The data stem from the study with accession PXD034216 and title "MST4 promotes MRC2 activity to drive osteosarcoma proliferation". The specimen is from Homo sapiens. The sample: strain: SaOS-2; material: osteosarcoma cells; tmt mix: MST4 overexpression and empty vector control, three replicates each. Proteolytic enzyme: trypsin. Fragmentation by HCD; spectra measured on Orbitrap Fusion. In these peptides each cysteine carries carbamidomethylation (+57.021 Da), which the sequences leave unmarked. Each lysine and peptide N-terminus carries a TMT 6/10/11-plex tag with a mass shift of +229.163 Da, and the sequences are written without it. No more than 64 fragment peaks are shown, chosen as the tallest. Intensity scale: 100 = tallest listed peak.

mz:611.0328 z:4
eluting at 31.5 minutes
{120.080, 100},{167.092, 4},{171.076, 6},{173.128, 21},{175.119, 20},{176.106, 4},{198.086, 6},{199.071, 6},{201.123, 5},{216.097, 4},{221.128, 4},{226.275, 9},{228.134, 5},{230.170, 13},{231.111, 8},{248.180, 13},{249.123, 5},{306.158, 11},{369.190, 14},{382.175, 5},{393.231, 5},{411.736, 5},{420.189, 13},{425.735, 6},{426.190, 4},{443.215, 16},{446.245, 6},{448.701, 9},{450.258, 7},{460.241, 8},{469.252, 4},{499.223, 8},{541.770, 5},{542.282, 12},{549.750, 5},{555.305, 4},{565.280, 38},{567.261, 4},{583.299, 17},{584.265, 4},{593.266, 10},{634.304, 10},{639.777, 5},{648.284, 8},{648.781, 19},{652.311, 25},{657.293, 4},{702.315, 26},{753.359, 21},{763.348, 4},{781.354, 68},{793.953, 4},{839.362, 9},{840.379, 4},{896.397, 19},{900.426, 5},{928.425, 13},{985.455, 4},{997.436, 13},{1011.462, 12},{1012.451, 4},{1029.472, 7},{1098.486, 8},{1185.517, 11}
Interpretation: YGDSEFTVQSTTGHCVHMR
Probability: 99%
Mods: only the fixed ones
Molecular formula: C100[13C]4H158N29[15N]O34S2
Theoretical neutral mass: 2440.1103 Da
Intensity explained: 82%
Cleavages seen: 18 of 18
Observed mass: 2440.102 Da
Peak identities: 120.080 = immonium F; 173.128 = TV-CO internal; 175.119 = y(1); 198.086 = QS-H2O internal; 201.123 = TV internal; 216.097 = QS internal; 221.128 = FT-CO internal; 228.134 = VQ internal; 230.170 = whole tag; 231.111 = FT-H2O internal; 249.123 = FT internal; 306.158 = y(2); 393.231 = b(1); 420.189 = y(6)++; 426.190 = y(3)-NH3; 443.215 = y(3); 448.701 = y(7)++; 450.258 = b(2); 499.223 = y(8)++; 542.282 = y(4); 549.750 = y(9)++; 565.280 = b(3); 584.265 = y(10)-H2O++; 593.266 = y(10)++; 634.304 = b(4)-H2O; 648.284 = y(11)-H2O++; 648.781 = y(11)-NH3++; 652.311 = b(4); 657.293 = y(11)++; 702.315 = y(5); 753.359 = a(5); 763.348 = b(5)-H2O; 781.354 = b(5); 839.362 = y(6); 896.397 = y(7); 900.426 = a(6); 928.425 = b(6); 997.436 = y(8); 1011.462 = b(7)-H2O; 1029.472 = b(7); 1098.486 = y(9); 1185.517 = y(10)